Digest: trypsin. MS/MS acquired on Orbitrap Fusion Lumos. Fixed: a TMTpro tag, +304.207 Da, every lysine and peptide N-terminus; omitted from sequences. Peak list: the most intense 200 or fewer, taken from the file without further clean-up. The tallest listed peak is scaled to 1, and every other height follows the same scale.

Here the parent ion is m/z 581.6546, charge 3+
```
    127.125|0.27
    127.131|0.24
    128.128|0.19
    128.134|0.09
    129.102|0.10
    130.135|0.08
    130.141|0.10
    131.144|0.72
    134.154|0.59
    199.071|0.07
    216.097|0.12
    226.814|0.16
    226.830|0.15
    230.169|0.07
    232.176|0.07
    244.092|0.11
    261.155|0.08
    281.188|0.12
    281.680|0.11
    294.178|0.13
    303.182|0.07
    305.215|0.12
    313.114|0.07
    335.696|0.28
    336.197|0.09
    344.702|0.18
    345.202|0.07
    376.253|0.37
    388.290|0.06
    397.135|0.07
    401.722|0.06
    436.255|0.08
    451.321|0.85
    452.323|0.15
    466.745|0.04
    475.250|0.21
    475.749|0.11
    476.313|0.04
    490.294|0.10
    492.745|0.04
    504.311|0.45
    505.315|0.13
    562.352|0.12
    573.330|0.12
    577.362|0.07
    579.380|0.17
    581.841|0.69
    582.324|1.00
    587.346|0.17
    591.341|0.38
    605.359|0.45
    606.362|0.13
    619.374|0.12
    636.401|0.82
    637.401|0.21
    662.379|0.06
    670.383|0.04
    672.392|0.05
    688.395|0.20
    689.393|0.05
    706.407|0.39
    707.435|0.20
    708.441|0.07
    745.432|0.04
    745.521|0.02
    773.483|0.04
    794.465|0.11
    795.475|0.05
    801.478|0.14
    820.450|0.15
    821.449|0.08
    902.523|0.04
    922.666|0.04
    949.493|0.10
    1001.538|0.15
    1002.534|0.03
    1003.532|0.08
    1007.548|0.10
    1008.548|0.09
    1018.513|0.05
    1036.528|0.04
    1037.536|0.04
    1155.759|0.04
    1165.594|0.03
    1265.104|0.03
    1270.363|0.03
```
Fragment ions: 451.32 (y1+), 636.40 (y3+), 131.14 (reporter), 134.15 (reporter), 504.31 (b2+), 605.36 (b3+), 706.41 (b4+), 376.25 (b1+), 127.13 (reporter), 127.13 (reporter), 637.40 (y3+ 13C), 707.44 (y4+), 688.40 (b4-H2O+), 128.13 (reporter), 579.38 (y2+), 587.35 (b3-H2O+), 452.32 (y1+ 13C), 820.45 (b5+), 505.32 (b2+ 13C), 606.36 (b3+ 13C), 562.35 (y2-NH3+), 305.22 (tag ion), 619.37 (y3-NH3+), 216.10 (int(TN)), 281.68 (y2-NH3++), 244.09 (int(NE)), 794.47 (y5+), 130.14 (reporter), 949.49 (b6+), 128.13 (reporter), 821.45 (b5+ 13C), 130.14 (reporter), 708.44 (y4+ 13C), 577.36 (a3+), 689.39 (b4-H2O+ 13C), 795.48 (y5+ 13C), 1018.51 (b7-H2O+), 1037.54 (b7+ 13C), 1036.53 (b7+), 476.31 (a2+)
Top candidate: AQTTNESAGQK - 99%
PTMs: only the fixed ones
Theoretical neutral mass: 1741.9456 Da
Precursor error: -2.1 ppm
Explained intensity: 60%
Bond coverage: 10 of 10
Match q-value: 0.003
Cleavage: one end was not made by the enzyme